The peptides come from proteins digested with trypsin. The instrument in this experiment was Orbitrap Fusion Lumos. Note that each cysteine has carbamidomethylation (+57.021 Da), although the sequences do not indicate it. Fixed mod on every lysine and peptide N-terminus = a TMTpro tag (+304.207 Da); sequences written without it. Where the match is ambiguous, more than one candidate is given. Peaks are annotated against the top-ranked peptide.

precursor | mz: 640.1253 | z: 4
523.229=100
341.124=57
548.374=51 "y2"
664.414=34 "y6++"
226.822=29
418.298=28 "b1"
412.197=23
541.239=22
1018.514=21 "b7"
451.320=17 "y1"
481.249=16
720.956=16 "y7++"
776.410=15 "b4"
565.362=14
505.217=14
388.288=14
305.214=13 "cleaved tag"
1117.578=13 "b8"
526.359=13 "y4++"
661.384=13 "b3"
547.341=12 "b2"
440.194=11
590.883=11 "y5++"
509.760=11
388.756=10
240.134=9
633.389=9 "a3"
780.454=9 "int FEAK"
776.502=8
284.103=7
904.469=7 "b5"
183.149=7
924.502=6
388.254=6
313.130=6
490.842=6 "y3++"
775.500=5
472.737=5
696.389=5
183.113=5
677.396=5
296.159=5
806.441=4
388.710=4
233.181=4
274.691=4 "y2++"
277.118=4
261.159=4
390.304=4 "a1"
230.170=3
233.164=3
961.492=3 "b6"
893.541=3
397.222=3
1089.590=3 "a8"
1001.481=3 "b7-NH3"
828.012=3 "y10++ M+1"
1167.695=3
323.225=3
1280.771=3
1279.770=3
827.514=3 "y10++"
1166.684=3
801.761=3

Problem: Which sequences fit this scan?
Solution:
1. IENDQGGVIFEAKPK [0.99]

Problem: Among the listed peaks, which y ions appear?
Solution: y1, y2, y3, y4, y5, y6, y7 and y10.

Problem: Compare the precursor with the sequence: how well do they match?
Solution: Error in ppm: -0.5 (calculated m/z 640.1256).